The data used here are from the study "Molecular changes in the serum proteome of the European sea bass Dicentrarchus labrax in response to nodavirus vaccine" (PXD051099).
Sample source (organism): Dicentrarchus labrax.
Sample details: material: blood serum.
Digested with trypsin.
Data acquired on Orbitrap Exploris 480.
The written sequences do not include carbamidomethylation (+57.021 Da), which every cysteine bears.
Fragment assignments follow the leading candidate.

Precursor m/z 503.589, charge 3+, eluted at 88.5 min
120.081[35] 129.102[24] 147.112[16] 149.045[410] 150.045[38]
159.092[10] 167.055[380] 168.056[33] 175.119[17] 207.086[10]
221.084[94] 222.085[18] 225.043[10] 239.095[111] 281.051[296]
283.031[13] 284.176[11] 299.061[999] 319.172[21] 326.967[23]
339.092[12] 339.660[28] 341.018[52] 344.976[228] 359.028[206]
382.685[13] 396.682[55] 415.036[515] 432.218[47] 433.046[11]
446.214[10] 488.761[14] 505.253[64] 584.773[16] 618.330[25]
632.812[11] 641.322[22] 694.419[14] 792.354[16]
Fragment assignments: y4 (505.253); y5 (618.330); y11^2 (641.322); y3 (319.172); y1 (175.119); y10^2 (584.773); b8 (792.354); y11-17^2 (632.812); imm W (159.092)
Matches: {"GGIIAIDNVLWSGR plus a calcium ion in place of two protons (+37.947 Da), site not determined": "40%"}